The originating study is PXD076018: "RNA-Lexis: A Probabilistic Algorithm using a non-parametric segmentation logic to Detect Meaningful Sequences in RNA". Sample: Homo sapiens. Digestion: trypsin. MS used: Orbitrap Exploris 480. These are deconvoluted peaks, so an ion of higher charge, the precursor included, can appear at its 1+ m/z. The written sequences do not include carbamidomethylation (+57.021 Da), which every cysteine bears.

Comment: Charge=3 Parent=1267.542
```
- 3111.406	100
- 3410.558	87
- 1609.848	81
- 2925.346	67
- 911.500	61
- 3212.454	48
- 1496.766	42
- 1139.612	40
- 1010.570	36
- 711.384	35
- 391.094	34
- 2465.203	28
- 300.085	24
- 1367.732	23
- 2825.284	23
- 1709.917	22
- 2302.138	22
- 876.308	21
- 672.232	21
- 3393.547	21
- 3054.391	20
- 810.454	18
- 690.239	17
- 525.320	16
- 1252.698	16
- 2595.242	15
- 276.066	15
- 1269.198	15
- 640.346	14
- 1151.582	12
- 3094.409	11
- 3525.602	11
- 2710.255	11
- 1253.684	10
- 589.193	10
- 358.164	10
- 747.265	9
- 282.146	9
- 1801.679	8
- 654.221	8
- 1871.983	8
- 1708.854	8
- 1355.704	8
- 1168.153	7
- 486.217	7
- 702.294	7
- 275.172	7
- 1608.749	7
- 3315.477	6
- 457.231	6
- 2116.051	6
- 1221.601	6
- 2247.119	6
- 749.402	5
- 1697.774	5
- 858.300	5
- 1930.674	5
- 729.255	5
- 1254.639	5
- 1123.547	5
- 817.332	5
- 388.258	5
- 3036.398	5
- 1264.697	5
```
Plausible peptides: {"DCDPTTGETDDEGYEDEYVLEDLEVTVADHIQK": 0.98}
Modifications: only the fixed ones
Theoretical neutral mass: 3799.6054 Da
Intensity explained: 78%
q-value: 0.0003
Protein: Coatomer subunit gamma-1 (COPG1, Q9Y678)
Residues the ladder does not order: D1-C2, P4-T5, T9-E12, G13-E15, D16-E17, Y18-V19, Q32-K33
Annotated peaks: 275.172: y2 | 276.066: b2 | 358.164: int. LED | 388.258: y3 | 391.094: b3 | 457.231: int. VLED | 525.320: y4 | 589.193: b5 | 640.346: y5 | 672.232: b6-H2O | 690.239: b6 | 711.384: y6 | 729.255: b7-H2O | 747.265: b7 | 810.454: y7 | 858.300: b8-H2O | 876.308: b8 | 911.500: y8 | 1010.570: y9 | 1139.612: y10 | 1252.698: y11 | 1367.732: y12 | 1496.766: y13 | 1609.848: y14 | 1871.983: y16 | 2116.051: y18 | 2465.203: y21 | 2925.346: y25 | 3036.398: y26-H2O | 3054.391: y26 | 3094.409: y27-NH3 | 3111.406: y27 | 3212.454: y28 | 3393.547: y30-NH3 | 3410.558: y30 | 3525.602: y31